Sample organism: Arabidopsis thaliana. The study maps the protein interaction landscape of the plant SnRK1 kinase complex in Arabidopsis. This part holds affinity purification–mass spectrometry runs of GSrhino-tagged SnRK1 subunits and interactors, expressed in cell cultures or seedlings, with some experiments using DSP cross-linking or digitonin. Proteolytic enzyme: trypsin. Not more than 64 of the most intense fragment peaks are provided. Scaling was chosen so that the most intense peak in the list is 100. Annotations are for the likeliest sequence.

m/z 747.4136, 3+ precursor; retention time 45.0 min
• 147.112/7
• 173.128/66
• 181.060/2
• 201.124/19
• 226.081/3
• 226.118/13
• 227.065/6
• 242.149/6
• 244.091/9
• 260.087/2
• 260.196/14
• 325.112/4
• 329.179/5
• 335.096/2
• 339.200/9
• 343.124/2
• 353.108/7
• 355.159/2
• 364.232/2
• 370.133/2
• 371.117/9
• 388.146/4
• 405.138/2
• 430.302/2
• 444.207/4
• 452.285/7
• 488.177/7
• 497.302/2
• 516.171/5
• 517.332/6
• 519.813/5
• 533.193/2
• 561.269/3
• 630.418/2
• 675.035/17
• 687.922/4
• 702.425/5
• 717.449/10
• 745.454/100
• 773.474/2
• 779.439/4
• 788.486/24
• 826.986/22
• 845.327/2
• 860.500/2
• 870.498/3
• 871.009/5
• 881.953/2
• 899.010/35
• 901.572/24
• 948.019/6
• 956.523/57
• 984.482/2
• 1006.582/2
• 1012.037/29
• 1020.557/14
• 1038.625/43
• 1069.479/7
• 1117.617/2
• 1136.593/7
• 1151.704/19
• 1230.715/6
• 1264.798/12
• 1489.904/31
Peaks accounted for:
147.112 → y1 +K
260.196 → y2 +L
430.302 → y4 +GI
517.332 → y5 +S
630.418 → y6 +L
717.449 → y7 +S
788.486 → y8 +A
901.572 → y9 +L
1038.625 → y10 +H
519.813 → y10++
1151.704 → y11 +L
1264.798 → y12 +L
1489.904 → y14 +PQ
745.454 → y14++
826.986 → y15++ +Y
870.498 → y16++ +S
899.010 → y17++ +G
956.523 → y18++ +D
1020.557 → y19++ +Q
201.124 → b2 +SL
329.179 → b3 +Q
444.207 → b4 +D
687.922 → y13-H2O++
948.019 → y18-NH3++
1012.037 → y19-NH3++
173.128 → a2
226.118 → int. PQ
242.149 → int. LQ
244.091 → int. QD
260.087 → int. DGS
339.200 → int. PQL
364.232 → int. LLH
388.146 → int. QDGS
452.285 → int. PQLL
702.425 → int. PQLLHL
Candidates:
* SLQDGSYPQLLHLASLSGILK, probability 0.99
Chemical formula: C101H166N26O31
Precursor mass error: -1.0 ppm
Explained intensity: 84%
Bond coverage: 17 of 20
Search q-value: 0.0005
Neutral mass: 2239.219 Da
Peptide ends: one end was not made by the enzyme